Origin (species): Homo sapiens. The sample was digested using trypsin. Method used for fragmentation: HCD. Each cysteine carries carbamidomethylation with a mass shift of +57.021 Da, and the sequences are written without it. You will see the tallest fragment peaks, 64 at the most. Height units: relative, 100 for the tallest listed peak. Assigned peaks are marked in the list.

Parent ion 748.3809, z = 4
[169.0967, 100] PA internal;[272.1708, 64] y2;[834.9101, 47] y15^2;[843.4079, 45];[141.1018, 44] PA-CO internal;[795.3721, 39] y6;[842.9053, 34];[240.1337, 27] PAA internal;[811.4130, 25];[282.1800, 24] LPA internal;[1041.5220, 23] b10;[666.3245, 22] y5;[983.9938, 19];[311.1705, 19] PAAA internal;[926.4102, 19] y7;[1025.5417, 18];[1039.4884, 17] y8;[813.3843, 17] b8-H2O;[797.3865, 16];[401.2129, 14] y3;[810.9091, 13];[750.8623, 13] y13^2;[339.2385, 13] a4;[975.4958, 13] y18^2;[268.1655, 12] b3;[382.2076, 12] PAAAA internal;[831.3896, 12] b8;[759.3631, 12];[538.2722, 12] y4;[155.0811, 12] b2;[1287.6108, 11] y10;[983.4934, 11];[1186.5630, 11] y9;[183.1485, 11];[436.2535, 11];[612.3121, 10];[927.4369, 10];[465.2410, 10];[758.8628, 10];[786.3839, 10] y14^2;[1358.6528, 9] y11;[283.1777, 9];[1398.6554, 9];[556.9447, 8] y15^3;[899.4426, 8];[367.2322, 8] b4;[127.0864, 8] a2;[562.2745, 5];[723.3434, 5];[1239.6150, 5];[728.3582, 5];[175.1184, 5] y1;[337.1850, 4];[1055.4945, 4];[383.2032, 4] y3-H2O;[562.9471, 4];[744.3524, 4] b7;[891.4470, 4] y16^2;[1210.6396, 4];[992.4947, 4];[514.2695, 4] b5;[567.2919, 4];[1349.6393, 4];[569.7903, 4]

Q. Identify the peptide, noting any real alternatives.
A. GPLVM[+15.9949]TESPLPALPAAAATFLMEQHEPR (prob. 0.99)